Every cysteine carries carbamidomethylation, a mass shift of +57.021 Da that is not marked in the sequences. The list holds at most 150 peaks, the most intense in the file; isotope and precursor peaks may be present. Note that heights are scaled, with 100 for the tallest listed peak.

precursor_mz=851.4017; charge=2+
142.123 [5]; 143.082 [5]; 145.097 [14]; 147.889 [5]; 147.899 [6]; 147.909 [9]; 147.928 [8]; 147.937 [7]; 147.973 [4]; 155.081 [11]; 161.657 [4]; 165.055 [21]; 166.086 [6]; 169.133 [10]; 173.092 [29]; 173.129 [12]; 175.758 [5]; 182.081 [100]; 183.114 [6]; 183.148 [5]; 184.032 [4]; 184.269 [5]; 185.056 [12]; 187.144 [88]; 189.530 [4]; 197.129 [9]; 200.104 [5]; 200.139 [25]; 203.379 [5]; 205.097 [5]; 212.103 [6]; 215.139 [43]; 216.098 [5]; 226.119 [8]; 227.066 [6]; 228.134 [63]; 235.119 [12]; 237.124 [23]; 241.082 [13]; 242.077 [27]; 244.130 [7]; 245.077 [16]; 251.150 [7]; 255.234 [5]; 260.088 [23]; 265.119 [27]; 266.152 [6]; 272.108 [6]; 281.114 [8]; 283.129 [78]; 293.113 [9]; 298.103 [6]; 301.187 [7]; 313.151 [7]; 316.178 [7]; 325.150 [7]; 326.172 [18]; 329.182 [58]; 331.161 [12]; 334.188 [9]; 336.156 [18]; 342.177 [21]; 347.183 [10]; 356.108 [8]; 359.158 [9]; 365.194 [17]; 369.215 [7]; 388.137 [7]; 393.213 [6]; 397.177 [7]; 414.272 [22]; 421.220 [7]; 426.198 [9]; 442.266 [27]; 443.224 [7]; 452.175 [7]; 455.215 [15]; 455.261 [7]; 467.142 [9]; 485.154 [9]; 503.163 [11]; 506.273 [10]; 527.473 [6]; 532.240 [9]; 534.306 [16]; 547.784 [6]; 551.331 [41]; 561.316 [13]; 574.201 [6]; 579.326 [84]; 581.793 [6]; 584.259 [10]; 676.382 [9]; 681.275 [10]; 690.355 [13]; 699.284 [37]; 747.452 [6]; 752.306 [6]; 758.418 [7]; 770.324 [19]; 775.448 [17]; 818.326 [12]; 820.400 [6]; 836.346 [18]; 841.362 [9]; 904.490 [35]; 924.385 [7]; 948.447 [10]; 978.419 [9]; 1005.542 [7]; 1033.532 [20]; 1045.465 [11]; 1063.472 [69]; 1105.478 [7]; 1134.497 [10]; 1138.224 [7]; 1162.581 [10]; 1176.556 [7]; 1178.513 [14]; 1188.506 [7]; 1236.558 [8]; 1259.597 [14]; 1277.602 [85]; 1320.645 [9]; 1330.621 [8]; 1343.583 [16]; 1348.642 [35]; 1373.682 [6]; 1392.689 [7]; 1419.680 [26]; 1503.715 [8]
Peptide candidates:
* TLNIHPVEEEDAATY: 99%
Modified residues: none | Error: -0.3 ppm | Share of listed intensity explained: 62% | Bonds covered: 13 of 14 | Precursor neutral mass: 1700.789 Da
Matched peaks: y1 at 182.081, a2 at 187.144, b11 at 1277.602, b5 at 579.326, y2 at 283.129, int. LN at 228.134, b3 at 329.182, b2 at 215.139, a5 at 551.331, int. PVEEED at 699.284, b8 at 904.490, b12 at 1348.642, int. AT at 173.092, b4 at 442.266, y2-H2O at 265.119, b13 at 1419.680, int. LN-CO at 200.139, a4 at 414.272, b9 at 1033.532, y3-H2O at 336.156, int. PVE at 326.172, int. NIH at 365.194, b7 at 775.448, int. ED at 245.077, int. PVEE at 455.215, int. AT-CO at 145.097, b11-H2O at 1259.597, b5-H2O at 561.316, int. HP at 235.119, int. AT-H2O at 155.081, int. EEED at 503.163, b10 at 1162.581, int. PVEEE at 584.259, b6 at 676.382, b2-H2O at 197.129, a12 at 1320.645, int. DAAT at 359.158, int. HPV at 334.188, b12-H2O at 1330.621, int. AAT-H2O at 226.119, a3 at 301.187, int. EEE at 388.137, int. IH at 251.150, a9 at 1005.542, y10-H2O at 1105.478, int. AAT at 244.130, b7-NH3 at 758.418, a7 at 747.452, b10^2 at 581.793, int. ED-H2O at 227.066, int. AA at 143.082

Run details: Organism: Caenorhabditis elegans. Meiotic nuclei isolated from young adults; anti-HA immunoprecipitation of SYP-4::HA, SDS-PAGE, in-gel trypsin or chymotrypsin digestion; nanoLC C18 (HSS T3) coupled to Orbitrap Fusion Lumos, positive mode, data-dependent MS/MS; Mascot search with phospho (STY). Conditions of this sample: strain: syp-4::ha(ie29); gfp::cosa-1(meIs8); genotype: HA-tagged SYP-4, GFP-tagged COSA-1; material: meiotic nuclei from germline; time: young adult (48 hours after L1); medium: peptone-enriched nematode growth medium with E. coli OP50; treatment: bait: anti-HA antibody (SYP-4::HA); extract: anti-HA immunoprecipitation, in-gel digestion. Proteolytic enzyme: chymotrypsin.